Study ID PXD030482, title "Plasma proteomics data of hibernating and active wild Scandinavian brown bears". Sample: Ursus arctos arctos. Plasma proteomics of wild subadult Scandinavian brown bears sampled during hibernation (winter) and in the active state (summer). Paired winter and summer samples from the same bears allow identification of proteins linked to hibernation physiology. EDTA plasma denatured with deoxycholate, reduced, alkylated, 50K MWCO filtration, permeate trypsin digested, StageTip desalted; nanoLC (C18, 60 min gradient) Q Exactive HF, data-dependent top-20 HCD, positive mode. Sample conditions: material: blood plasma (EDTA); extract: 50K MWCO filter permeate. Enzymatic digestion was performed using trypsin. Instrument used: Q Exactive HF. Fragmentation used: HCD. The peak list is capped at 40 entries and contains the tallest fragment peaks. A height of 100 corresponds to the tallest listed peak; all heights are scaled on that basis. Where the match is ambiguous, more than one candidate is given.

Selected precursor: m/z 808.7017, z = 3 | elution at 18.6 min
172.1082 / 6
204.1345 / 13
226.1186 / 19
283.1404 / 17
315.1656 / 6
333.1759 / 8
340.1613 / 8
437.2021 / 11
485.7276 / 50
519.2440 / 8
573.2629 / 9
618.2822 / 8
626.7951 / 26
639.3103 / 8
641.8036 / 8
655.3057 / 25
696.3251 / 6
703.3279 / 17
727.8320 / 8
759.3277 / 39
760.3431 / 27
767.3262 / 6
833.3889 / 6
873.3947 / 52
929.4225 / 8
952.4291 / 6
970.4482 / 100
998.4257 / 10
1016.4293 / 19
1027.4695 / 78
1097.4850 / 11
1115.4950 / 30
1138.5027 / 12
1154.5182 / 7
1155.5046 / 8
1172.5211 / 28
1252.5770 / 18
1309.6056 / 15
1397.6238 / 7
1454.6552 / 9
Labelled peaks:
y10 970.4482
y11 1027.4695
y9 873.3947
y10^2 485.7276
b8 759.3277
b12 1115.4950
b13 1172.5211
y8 760.3431
y13^2 626.7951
y14^2 655.3057
b11 1016.4293
int(PQ) 226.1186
y13 1252.5770
int(GPQ) 283.1404
y7 703.3279
y14 1309.6056
y2 204.1345
y12-17 1138.5027
b12-18 1097.4850
y9^2 437.2021
b11-18 998.4257
b6 573.2629
b16 1454.6552
b16^2 727.8320
y13-17^2 618.2822
y3 333.1759
int(GPQG) 340.1613
y5 519.2440
b13-18 1154.5182
b15 1397.6238
y18^2 833.3889
y15-17^2 696.3251
y10-18 952.4291
y3-18 315.1656
Top candidate: GESGNKGEP(ox)GSVGPQGPP(ox)GPSGEEGK - likely, 70%; else other - long shot, 30%
Observed mass: 2423.083 Da